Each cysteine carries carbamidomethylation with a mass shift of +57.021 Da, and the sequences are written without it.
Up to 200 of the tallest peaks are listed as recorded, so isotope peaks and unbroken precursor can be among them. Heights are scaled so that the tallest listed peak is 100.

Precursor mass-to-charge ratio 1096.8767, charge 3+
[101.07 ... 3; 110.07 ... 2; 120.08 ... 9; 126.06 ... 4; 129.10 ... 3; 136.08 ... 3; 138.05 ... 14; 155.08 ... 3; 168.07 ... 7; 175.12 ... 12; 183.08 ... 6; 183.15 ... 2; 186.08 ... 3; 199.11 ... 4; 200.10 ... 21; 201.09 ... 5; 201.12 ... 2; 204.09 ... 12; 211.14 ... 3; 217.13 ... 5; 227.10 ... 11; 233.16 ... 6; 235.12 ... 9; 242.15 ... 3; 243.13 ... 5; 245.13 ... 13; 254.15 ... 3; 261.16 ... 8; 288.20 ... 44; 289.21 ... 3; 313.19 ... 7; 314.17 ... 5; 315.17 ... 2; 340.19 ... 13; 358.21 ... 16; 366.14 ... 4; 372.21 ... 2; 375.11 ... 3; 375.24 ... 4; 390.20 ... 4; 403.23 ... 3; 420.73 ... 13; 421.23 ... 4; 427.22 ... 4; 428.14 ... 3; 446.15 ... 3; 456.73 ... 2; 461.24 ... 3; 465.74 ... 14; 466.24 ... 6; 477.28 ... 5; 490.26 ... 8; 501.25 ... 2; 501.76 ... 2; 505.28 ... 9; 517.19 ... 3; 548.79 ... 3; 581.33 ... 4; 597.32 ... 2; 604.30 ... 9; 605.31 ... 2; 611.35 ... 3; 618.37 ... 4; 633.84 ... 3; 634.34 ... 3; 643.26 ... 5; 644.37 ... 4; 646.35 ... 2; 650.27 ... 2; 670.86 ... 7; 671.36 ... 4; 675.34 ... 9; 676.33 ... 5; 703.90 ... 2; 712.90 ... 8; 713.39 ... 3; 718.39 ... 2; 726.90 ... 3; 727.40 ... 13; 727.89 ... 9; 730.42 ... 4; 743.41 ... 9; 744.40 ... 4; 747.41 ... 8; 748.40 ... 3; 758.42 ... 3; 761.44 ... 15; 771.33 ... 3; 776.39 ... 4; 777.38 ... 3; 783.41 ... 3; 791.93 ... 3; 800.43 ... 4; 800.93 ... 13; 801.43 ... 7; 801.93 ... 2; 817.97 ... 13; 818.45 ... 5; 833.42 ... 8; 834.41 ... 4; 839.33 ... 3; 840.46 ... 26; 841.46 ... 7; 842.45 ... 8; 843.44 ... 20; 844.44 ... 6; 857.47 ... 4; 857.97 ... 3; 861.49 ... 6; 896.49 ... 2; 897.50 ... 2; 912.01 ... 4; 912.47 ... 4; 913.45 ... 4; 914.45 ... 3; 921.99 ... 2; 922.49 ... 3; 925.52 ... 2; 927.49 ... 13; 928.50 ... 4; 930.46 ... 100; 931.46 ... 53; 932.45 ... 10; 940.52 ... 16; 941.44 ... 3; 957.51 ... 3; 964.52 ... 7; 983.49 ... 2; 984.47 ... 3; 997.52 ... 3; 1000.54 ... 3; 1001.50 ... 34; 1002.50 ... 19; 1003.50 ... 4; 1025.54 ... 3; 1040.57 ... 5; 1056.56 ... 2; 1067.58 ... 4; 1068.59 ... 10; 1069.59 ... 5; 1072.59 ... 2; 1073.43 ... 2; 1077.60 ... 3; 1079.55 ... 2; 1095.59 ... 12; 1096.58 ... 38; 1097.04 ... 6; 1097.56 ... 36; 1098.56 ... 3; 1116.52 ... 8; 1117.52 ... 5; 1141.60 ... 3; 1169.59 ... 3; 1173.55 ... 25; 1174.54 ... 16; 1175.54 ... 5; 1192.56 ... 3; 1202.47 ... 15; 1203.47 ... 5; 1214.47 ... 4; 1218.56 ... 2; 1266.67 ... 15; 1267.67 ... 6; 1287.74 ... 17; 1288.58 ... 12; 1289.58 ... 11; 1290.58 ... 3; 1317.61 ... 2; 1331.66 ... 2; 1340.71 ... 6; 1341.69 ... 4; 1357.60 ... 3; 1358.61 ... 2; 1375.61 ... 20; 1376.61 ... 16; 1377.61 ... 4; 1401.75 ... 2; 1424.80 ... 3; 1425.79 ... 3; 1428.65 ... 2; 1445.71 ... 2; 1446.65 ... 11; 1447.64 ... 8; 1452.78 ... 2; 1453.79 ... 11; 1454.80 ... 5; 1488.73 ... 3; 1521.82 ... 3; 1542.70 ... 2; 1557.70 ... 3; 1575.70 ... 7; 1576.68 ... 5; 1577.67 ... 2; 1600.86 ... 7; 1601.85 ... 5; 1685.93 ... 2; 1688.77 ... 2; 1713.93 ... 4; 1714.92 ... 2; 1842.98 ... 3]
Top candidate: AQLSQ(deam)GTRPGVPFLFLEASDGDAPGTANSDLR, probability 0.75; AQ(deam)LSQGTRPGVPFLFLEASDGDAPGTANSDLR, probability 0.15
The fragments leave the site open.
Measured neutral mass: 3287.608 Da
Peak assignments under the best match: imm(Q) (101.07); imm(F) (120.08); int PG (155.08); y1 (175.12); b2-NH3 (183.08); b2 (200.10); int EA (201.09); int LS (201.12); int PF-CO (217.13); int FL-CO (233.16); int QL (242.15); int LE (243.13); int PF (245.13); int PGV (254.15); int FL (261.16); y2 (288.20); y2 isotope (289.21); b3 (313.19); int LEA (314.17); int LEA isotope (315.17); int PFL (358.21); int SDGD (375.11); int FLE (390.20); y3 (403.23); y9-H2O++ (456.73); int FLEA (461.24); y9++ (465.74); y9++ isotope (466.24); y4 (490.26); y10++ (501.25); y10++ isotope (501.76); int PFLF (505.28); b11++ (548.79); b12++ (597.32); y5 (604.30); y5 isotope (605.31); int PFLFL (618.37); b13++ (670.86); b13++ isotope (671.36); y6 (675.34); b14-H2O++ (718.39); b14++ (727.40); b14++ isotope (727.89); int PFLFLE (747.41); y7 (776.39); b15-H2O++ (791.93); b15++ (800.93); b15++ isotope (801.43); b15++ 2nd isotope (801.93); y8 (833.42); b8 (843.44); b8 isotope (844.44); b16++ (857.47); b16++ isotope (857.97); y9-NH3 (913.45); y9-NH3 isotope (914.45); b17++ (921.99); b17++ isotope (922.49); y9 (930.46); y9 isotope (931.46); b18++ (957.51); y10-H2O (983.49); y10-NH3 (984.47); y10 (1001.50); y10 isotope (1002.50); y10 2nd isotope (1003.50); b11-NH3 (1079.55); y11 (1116.52); y12 (1173.55); y12 isotope (1174.54); y12 2nd isotope (1175.54); y13 (1288.58); y13 isotope (1289.58); y13 2nd isotope (1290.58); b13 (1340.71); y14-H2O (1357.60); y14-H2O isotope (1358.61); y14 (1375.61); y14 isotope (1376.61); y14 2nd isotope (1377.61); a14 (1425.79); y15-H2O (1428.65); y15 (1446.65); y15 isotope (1447.64); b14 (1453.79); b14 isotope (1454.80); y29++ (1488.73); y16-H2O (1557.70); y16 (1575.70); b15 (1600.86); b15 isotope (1601.85); y17 (1688.77); b16 (1713.93); b16 isotope (1714.92); b17 (1842.98)

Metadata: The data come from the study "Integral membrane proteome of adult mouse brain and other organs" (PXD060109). The sample was prepared from Mus musculus. Conditions of this sample: genotype: wild type; material: kidney; extract: integral membrane fraction (carbonate-extracted); time: adult. Digest: trypsin.